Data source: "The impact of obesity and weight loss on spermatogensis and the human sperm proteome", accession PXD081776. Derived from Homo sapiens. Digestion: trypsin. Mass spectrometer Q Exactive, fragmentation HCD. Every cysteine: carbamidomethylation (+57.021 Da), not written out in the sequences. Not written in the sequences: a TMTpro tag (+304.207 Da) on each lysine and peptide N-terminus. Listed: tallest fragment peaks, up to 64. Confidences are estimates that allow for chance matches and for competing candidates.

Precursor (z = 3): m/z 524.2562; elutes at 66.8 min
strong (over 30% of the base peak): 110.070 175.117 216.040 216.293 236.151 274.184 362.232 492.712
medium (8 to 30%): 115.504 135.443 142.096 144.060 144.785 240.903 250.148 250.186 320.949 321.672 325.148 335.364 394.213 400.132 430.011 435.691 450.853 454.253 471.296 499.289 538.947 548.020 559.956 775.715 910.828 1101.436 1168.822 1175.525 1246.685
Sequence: GHY(ph)QNVVDVR
Match confidence: 99%
Molecular formula: C59[13C]7H105N18[15N]2O22P
Monoisotopic mass: 1569.7625 Da
Precursor error: -10.0 ppm
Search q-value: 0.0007
Protein: Semenogelin-2 (SEMG2, Q02383)
Neutral mass: 1569.747 Da
Order taken from the database: Y3-Q4, V6-D8
Fragment ions:
- 175.117: y1
- 274.184: y2
- 362.232: b1
- 499.289: b2
- 250.148: b2(2+)
- 435.691: b4(2+)
- 492.712: b5(2+)
- 471.296: a2
- 110.070: immonium H
- 216.040: immonium Y(ph)